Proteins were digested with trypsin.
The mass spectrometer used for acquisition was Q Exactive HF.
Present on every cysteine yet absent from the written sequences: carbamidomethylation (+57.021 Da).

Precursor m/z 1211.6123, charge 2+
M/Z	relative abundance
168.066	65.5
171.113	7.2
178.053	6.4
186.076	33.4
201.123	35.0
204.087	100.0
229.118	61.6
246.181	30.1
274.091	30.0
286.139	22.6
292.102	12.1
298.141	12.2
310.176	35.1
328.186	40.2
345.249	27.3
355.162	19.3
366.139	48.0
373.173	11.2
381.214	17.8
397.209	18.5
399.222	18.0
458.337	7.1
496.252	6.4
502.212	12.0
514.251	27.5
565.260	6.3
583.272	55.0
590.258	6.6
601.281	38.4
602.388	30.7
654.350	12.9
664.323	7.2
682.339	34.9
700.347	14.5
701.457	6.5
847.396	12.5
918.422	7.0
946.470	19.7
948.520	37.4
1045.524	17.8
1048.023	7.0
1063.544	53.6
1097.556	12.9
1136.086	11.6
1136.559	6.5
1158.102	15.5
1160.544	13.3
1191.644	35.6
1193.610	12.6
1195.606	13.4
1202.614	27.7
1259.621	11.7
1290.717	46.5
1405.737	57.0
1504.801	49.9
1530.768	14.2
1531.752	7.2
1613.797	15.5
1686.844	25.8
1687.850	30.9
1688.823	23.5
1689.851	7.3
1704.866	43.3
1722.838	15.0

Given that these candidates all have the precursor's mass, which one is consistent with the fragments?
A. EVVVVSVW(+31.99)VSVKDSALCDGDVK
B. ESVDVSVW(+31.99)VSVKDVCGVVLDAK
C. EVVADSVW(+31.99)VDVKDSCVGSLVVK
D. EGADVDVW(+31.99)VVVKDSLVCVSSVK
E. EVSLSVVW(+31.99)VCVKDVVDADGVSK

C (EVVADSVW(+31.99)VDVKDSCVGSLVVK). Matched b and y ion counts: 5 for A, 1 for B, 20 for C, 3 for D and 3 for E.

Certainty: 90%
What each peak is: 246.181 is y2 | 345.249 is y3 | 458.337 is y4 | 602.388 is y6 | 701.457 is y7 | 948.520 is y9 | 1063.544 is y10 | 1191.644 is y11 | 1290.717 is y12 | 1405.737 is y13 | 1504.801 is y14 | 1048.023 is y19(2+) | 1097.556 is y20(2+) | 229.118 is b2 | 328.186 is b3 | 399.222 is b4 | 514.251 is b5 | 601.281 is b6 | 700.347 is b7 | 918.422 is b8 | 1045.524 is y10-18 | 1704.866 is y15-18 | 946.470 is y17-17(2+) | 310.176 is b3-18 | 381.214 is b4-18 | 583.272 is b6-18 | 682.339 is b7-18 | 201.123 is a2 | 1202.614 is precursor-18(2+) | 171.113 is VA internal | 286.139 is VAD internal | 373.173 is VADS internal